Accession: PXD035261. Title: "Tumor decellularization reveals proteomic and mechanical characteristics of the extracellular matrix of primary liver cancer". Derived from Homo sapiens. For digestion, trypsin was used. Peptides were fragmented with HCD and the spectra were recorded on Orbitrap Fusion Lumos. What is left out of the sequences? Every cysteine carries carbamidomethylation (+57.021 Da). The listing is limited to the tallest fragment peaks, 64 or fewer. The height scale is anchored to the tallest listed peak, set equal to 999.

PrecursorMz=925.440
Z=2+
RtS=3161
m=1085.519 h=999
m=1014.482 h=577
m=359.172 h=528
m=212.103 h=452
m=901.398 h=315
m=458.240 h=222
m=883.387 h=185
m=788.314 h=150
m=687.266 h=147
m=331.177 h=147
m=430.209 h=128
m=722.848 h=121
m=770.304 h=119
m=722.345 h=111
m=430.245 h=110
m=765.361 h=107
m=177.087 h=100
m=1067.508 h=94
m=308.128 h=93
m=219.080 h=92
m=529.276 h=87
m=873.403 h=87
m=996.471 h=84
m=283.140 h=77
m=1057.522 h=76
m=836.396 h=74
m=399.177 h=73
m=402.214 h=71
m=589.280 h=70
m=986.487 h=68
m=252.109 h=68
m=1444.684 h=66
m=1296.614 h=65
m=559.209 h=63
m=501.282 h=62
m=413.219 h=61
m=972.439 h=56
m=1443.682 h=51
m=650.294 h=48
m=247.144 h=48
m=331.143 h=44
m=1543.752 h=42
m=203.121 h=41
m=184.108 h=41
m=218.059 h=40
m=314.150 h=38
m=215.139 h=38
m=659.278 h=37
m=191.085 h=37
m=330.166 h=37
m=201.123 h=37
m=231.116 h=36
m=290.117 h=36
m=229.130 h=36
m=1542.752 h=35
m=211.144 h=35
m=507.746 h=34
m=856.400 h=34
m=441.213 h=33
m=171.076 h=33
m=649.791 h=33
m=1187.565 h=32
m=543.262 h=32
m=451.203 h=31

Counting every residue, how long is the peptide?
Residue count: 18.

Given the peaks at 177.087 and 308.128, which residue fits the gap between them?
gap=131.041; residue=methionine (M); residue mass=131.040

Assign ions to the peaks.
{"177.087": "y2", "184.108": "PN-CO internal", "191.085": "MS-CO internal", "203.121": "VM-CO internal", "212.103": "PN internal", "215.139": "TL internal", "218.059": "CG internal", "219.080": "MS internal", "231.116": "VM internal", "247.144": "FV internal", "252.109": "b3", "283.140": "APN internal", "290.117": "y3-H2O", "308.128": "y3", "359.172": "PNF internal", "399.177": "b4", "430.209": "APNF internal", "451.203": "b9(2+)", "458.240": "PNFV internal", "507.746": "b10(2+)", "543.262": "b11(2+)", "559.209": "b5", "589.280": "PNFVM internal", "650.294": "y6-H2O", "687.266": "b7", "722.345": "b14(2+)", "722.848": "b14(2+) isotope", "765.361": "y7", "770.304": "b8-H2O", "788.314": "b8", "836.396": "y8", "873.403": "a9", "883.387": "b9-H2O", "901.398": "b9", "986.487": "a10", "996.471": "b10-H2O", "1014.482": "b10", "1057.522": "a11", "1067.508": "b11-H2O", "1085.519": "b11", "1296.614": "b13", "1443.682": "b14", "1444.684": "b14 isotope", "1542.752": "b15", "1543.752": "b15 isotope"}

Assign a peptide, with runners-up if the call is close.
- GGHFCGATLIAPNFVMSA - 99%

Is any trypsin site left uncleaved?
No site was missed.